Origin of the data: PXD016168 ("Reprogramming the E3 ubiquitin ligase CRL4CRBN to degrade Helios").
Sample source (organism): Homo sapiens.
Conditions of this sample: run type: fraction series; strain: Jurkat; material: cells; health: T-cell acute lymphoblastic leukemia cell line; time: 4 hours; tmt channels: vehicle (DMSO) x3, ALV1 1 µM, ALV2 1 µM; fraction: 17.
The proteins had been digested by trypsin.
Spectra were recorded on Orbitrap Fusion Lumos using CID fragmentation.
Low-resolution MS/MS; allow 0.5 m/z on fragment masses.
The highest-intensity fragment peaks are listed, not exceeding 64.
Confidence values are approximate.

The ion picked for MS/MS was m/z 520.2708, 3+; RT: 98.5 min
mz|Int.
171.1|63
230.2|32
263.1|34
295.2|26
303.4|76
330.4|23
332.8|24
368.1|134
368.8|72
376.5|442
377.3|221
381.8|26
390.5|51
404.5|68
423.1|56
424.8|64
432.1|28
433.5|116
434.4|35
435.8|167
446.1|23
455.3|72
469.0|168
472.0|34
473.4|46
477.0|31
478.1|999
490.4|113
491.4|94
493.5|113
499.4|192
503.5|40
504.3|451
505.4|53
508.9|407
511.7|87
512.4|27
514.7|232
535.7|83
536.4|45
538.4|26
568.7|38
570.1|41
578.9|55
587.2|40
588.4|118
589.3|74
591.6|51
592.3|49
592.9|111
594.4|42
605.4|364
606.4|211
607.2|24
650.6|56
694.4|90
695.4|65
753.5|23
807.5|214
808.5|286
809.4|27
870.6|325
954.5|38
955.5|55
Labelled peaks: 376.5 is y1 | 433.5 is y5++ | 469.0 is b5-H2O++ | 478.1 is b5++ | 490.4 is y2 | 514.7 is precursor-H2O+++ | 535.7 is b6++ | 588.4 is y3-NH3 | 592.3 is b7++ | 605.4 is y3 | 694.4 is b3 | 807.5 is b4 | 954.5 is b5
Suggested sequence: [TMT6plex]-WYDLM[Oxidation]DNK[TMT6plex] (confidence 99%)
Modifications: a TMT 6/10/11-plex tag on the N-terminus, oxidation on M5 and a TMT 6/10/11-plex tag on K8 | Elemental formula: C65[13C]8H109N13[15N]2O20S | Precursor error: +0.2 ppm | Matched intensity: 40% | Bonds covered: 5 of 7 | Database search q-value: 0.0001 | Source protein: Extended synaptotagmin-1 (ESYT1, Q9BSJ8) | Organism: Homo sapiens